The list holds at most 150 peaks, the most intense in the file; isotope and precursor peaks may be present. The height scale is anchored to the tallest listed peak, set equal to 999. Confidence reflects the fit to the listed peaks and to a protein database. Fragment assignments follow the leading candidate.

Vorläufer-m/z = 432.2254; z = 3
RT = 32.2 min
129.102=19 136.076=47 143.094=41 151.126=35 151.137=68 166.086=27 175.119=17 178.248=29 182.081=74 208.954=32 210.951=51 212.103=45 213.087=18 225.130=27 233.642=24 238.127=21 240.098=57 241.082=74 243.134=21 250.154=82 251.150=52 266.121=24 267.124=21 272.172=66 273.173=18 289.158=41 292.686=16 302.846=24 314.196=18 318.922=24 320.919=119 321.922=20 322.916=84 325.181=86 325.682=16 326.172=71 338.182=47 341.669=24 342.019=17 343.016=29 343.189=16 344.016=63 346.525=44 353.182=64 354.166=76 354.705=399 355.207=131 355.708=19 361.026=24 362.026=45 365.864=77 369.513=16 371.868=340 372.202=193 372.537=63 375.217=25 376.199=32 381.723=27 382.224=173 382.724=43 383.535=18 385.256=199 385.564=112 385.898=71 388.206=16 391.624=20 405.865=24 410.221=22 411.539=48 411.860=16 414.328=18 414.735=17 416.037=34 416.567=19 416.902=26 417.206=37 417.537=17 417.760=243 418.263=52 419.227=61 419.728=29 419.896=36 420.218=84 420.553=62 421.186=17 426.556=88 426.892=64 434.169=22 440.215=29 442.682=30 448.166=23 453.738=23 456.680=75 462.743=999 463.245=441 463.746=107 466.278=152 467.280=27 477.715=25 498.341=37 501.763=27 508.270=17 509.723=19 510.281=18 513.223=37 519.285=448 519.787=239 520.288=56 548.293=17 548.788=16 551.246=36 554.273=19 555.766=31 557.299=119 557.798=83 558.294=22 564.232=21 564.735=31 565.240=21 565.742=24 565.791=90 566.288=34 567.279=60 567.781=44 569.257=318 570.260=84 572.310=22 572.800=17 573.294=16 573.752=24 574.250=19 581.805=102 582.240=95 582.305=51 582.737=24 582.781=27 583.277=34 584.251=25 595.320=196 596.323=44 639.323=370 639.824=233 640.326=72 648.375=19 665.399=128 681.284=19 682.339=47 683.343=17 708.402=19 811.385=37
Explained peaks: y1 = 182.081, y2 = 338.182, y3 = 466.278, y3^2+ = 233.642, y4 = 595.320, y5 = 708.402, y5^2+ = 354.705, y6^2+ = 419.227, y7^2+ = 462.743, y8^2+ = 519.285, y8^3+ = 346.525, b9^2+ = 557.299, y3-NH3^2+ = 225.130, y4-H2O^2+ = 289.158, y6-H2O^2+ = 410.221, y7-H2O^2+ = 453.738, y8-H2O^2+ = 510.281, b2-H2O = 240.098, b2-NH3 = 241.082, b3-H2O = 353.182, b3-NH3 = 354.166, b4-H2O = 440.215, b5-H2O = 569.257, b6-H2O = 682.339, b7-H2O = 811.385, b9-H2O^2+ = 548.293, b9-NH3^2+ = 548.788, int EI = 243.134, Imm-Y = 136.076, y5^2+ isotope = 355.207, y5^2+ 2nd isotope = 355.708, y6^2+ isotope = 419.728, y7^2+ isotope = 463.245, y7^2+ 2nd isotope = 463.746, y3 isotope = 467.280, y8^2+ isotope = 519.787, y8^2+ 2nd isotope = 520.288, b9^2+ isotope = 557.798, b5-H2O isotope = 570.260, y4 isotope = 596.323, b6-H2O isotope = 683.343
Interpretation: QEISEIEKRY (firm, 99%)
Mods: none | Molecular formula: C56H91N15O20 | Calculated monoisotopic mass: 1293.6565 Da | Intensity explained: 46% | Backbone bonds with an ion: 8 of 9 | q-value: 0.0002 | Species: Homo sapiens | Observed mass: 1293.654 Da

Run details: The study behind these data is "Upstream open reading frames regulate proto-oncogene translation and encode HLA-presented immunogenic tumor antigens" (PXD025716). The sample under study is from Homo sapiens. Conditions of this sample: material: CD34-enriched hematopoietic progenitor cells from mobilized blood; clinical group: benign (no hematological malignancy); extract: HLA class I peptides (W6/32 immunoaffinity); method: nano-LC-MS/MS, Orbitrap Fusion Lumos, CID, positive. The peptides were analyzed without enzymatic digestion. The data were collected using CID fragmentation.